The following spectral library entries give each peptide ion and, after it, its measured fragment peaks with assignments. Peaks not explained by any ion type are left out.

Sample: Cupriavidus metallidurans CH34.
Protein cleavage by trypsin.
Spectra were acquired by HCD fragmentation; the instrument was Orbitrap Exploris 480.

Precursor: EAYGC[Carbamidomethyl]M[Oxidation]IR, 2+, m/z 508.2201
(133.043,2%) imm(C(cam))
(136.076,100%) imm(Y)
(173.092,19%) a_2
(175.119,10%) y_1
(183.076,8%) b_2-H2O
(193.098,2%) YG-CO internal
(201.087,8%) b_2
(218.059,1%) GC[Carbamidomethyl] internal
(221.092,3%) YG internal
(288.203,5%) y_2
(298.138,3%) y_4(2+)
(326.648,1%) y_5(2+)
(346.140,3%) b_3-H2O
(371.241,4%) y_3-CH4SO
(376.182,1%) y_6-CH4SO(2+)
(381.122,1%) YGC[Carbamidomethyl] internal
(403.159,2%) b_4-H2O
(408.179,4%) y_6(2+)
(435.238,6%) y_3
(531.270,9%) y_4-CH4SO
(588.292,43%) y_5-CH4SO
(595.267,9%) y_4
(652.290,37%) y_5
(751.355,21%) y_6-CH4SO
(815.352,8%) y_6
(822.388,2%) y_7-CH4SO
(886.394,1%) y_7
Confidence: 0.99

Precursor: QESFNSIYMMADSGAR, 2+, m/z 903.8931
(175.119,26%) y_1
(230.114,20%) a_2
(258.108,34%) b_2
(327.130,18%) b_3-H2O
(345.142,13%) b_3
(390.209,43%) y_4
(576.275,24%) y_6
(707.314,26%) y_7
(838.365,55%) y_8
(894.897,21%) precursor-H2O(2+)
(1001.419,100%) y_9
(1114.498,34%) y_10
(1201.532,38%) y_11
(1315.590,27%) y_12
(1549.683,27%) y_14
Confidence: 0.99